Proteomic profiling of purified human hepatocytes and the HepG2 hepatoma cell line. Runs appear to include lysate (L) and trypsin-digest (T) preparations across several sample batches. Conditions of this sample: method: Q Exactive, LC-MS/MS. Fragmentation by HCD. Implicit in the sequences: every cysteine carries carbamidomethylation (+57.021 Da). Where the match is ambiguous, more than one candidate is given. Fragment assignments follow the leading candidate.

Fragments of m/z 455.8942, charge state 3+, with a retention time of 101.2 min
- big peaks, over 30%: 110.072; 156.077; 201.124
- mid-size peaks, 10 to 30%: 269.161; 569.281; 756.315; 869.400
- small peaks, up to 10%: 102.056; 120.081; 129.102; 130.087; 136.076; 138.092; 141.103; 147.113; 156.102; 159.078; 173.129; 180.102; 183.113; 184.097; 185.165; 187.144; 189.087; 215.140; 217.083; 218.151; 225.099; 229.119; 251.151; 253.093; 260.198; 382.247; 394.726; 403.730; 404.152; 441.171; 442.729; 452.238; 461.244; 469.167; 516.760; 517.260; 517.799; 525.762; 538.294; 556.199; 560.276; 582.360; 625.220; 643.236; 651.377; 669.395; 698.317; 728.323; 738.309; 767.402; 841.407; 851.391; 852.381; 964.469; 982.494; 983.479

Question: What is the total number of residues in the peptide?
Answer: 12 residues in total.

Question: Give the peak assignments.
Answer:
ion	m/z
y1	156.08
y2	269.16
y3	382.25
y5	582.36
y6	669.40
y7^2+	403.73
y8^2+	461.24
y9^2+	525.76
y10^2+	569.28
b2	229.12
y2-H2O	251.15
y6-H2O	651.38
y7-H2O^2+	394.73
y8-H2O^2+	452.24
y9-H2O^2+	516.76
y10-H2O^2+	560.28
a2	201.12
int. SE-CO	189.09
int. SE	217.08
int. HS	225.10
int. DH	253.09
int. SEDH	469.17
immonium E	102.06
immonium H	110.07
y9-H2O^2+ iso1	517.26

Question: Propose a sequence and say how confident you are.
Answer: DLSEDHSSLLLH
Confidence: 0.99